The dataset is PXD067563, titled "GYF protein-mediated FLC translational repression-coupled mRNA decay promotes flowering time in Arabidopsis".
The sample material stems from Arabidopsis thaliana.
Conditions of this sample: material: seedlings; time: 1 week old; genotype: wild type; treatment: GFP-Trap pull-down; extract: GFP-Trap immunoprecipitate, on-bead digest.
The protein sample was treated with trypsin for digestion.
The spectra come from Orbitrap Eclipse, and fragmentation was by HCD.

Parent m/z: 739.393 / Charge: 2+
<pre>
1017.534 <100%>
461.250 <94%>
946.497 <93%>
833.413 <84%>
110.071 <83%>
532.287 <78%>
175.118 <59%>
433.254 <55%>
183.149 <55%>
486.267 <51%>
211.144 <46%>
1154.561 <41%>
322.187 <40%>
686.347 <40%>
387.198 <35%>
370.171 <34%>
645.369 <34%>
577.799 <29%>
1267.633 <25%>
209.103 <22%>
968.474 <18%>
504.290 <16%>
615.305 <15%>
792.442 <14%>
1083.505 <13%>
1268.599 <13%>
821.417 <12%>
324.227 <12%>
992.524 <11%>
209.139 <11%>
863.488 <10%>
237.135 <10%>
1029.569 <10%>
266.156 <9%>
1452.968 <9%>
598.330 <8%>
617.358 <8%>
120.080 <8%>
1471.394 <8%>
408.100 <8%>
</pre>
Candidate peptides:
1. [Gln->pyro-Glu]-QIVHALFAEVPDR - 99%
PTMs: cyclisation to pyroglutamate on the N-terminus
Formula: C68H104N18O19
Theoretical neutral mass: 1476.7725 Da
Intensity explained: 77%
Bond coverage: 9 of 12
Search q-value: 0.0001
Residues the ladder does not order: Q1-V3, P11-D12
Explained peaks: immonium H 110.071, immonium F 120.080, y1 175.118, internal HA 209.103, internal VH-CO 209.139, internal VH 237.135, internal HAL 322.187, y3-NH3 370.171, y3 387.198, a4 433.254, b4 461.250, y4 486.267, a5 504.290, b5 532.287, y10++ 577.799, y5 615.305, b6 645.369, y6 686.347, b7 792.442, y7 833.413, y8 946.497, b9 992.524, y9 1017.534